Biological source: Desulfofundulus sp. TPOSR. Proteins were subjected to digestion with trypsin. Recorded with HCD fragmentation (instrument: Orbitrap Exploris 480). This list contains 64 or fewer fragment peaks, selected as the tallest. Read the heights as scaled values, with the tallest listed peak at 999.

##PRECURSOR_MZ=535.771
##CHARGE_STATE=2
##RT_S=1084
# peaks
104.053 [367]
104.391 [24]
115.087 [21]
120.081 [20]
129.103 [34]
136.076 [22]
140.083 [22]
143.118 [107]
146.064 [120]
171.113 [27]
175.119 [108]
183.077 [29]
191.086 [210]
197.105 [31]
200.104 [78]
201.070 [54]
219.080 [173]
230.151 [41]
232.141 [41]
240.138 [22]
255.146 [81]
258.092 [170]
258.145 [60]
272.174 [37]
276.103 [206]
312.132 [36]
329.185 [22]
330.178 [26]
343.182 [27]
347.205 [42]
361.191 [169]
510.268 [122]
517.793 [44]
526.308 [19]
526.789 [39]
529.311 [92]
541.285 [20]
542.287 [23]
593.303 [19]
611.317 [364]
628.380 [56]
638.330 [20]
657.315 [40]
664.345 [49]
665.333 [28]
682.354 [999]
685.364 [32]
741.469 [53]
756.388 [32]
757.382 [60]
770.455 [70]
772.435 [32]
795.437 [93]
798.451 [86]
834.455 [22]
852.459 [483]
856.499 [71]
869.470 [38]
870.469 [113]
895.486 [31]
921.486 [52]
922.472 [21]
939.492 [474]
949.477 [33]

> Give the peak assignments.
  175.119 y1 +R
  347.205 y3 +TA
  510.268 y4 +Y
  611.317 y5 +T
  682.354 y6 +A
  795.437 y7 +I
  852.459 y8 +G
  939.492 y9 +S
  219.080 b2 +MS
  276.103 b3 +G
  330.178 y3-NH3
  593.303 y5-H2O
  664.345 y6-H2O
  665.333 y6-NH3
  834.455 y8-H2O
  921.486 y9-H2O
  922.472 y9-NH3
  201.070 b2-H2O
  258.092 b3-H2O
  191.086 a2
  143.118 internal GI-CO
  171.113 internal GI
  258.145 internal SGI
  329.185 internal SGIA
  104.053 M immonium
  136.076 Y immonium

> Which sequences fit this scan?
MSGIATYTAR, 0.99
Probable second peptide in the scan: GRDLVSGLPR, charge 2, m/z 535.31; its peaks: y2 272.174, y5 529.311, y6 628.380, b7 685.364, y7 741.469, b8 798.451